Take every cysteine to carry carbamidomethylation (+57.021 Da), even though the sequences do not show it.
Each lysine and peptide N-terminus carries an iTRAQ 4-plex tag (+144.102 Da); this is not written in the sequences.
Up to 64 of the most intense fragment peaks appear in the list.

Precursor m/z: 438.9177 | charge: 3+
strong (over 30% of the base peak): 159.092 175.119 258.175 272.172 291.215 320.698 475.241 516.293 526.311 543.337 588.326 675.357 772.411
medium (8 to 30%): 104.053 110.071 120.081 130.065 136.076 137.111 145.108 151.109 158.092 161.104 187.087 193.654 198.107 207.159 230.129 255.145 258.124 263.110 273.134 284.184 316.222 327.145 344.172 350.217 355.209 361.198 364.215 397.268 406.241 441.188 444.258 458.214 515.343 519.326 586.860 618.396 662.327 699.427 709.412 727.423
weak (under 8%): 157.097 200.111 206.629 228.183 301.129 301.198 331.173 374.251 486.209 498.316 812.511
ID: RLEPSLNWR
Confidence: very strong
Could also be: none
Error: -1.0 ppm
Share of listed intensity explained: 55%
Bond coverage: 7 of 8
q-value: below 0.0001
Protein: Outer dynein arm-docking complex subunit 2 (Odad2, B2RY50)
Taxon: Mus musculus
Neutral mass: 1313.731 Da
Residues the ladder does not order: L2-E3
What each peak is: 145.108 cleaved tag, 151.109 b1++, 158.092 y1-NH3, 159.092 imm W, 175.119 y1, 272.172 b3++, 273.134 internal-NW-CO, 301.129 internal-NW, 320.698 b4++, 344.172 y2-NH3, 355.209 b5-H2O++, 361.198 y2, 364.215 b5++, 397.268 b2-NH3, 458.214 y3-NH3, 475.241 y3, 515.343 a3, 526.311 b3-NH3, 543.337 b3, 588.326 y4, 675.357 y5, 699.427 a5, 709.412 b5-H2O, 727.423 b5, 772.411 y6

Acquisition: In terms of species, the sample is from Mus musculus. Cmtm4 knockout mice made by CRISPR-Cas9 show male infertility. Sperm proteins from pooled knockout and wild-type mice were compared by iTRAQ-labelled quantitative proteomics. Protein cleavage by trypsin. Measured on Q Exactive.